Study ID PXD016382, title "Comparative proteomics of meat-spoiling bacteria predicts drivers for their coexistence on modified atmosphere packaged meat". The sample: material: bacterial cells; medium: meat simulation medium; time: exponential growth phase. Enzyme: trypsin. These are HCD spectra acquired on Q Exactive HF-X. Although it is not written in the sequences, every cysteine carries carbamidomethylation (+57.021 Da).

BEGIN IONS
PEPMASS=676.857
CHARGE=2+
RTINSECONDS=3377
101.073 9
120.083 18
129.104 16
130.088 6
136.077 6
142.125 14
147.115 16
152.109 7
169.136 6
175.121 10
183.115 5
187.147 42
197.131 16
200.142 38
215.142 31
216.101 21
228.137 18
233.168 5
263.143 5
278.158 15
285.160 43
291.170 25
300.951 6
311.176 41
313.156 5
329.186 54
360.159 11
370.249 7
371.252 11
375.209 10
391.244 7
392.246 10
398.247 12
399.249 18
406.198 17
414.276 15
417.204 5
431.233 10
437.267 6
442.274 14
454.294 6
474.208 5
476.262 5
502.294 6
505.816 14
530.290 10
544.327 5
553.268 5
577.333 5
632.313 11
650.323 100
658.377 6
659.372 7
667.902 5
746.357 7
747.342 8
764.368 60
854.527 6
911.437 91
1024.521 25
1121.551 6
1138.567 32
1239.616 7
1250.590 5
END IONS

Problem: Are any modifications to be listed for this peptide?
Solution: No.

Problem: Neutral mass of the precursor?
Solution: 1351.699 Da. Working: subtract the proton mass 1.00728 from the m/z, then multiply by 2.

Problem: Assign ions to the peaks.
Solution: 147.115 (y(1)), 291.170 (y(3)), 406.198 (y(4)), 553.268 (y(5)), 650.323 (y(6)), 764.368 (y(7)), 911.437 (y(8)), 1024.521 (y(9)), 1138.567 (y(10)), 1239.616 (y(11)), 215.142 (b(2)), 329.186 (b(3)), 442.274 (b(4)), 129.104 (y(1)-H2O), 130.088 (y(1)-NH3), 632.313 (y(6)-H2O), 746.357 (y(7)-H2O), 747.342 (y(7)-NH3), 1121.551 (y(10)-NH3), 197.131 (b(2)-H2O), 311.176 (b(3)-H2O), 187.147 (a(2)), 414.276 (a(4)), 200.142 (int(NL-CO)), 216.101 (int(TN)), 228.137 (int(NL)), 360.159 (int(PFD)), 375.209 (int(NLF)), 474.208 (int(NPFD)), 120.083 (immonium F)

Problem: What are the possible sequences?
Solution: LTNLFNPFDGSK
P(correct): 99%

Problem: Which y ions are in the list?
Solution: y1, y3, y4, y5, y6, y7, y8, y9, y10 and y11.

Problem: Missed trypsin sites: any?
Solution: Missed cleavages: none.

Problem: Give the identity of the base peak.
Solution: m/z 650.323, ion y(6), the last 6 residues (PFDGSK), charge 1+.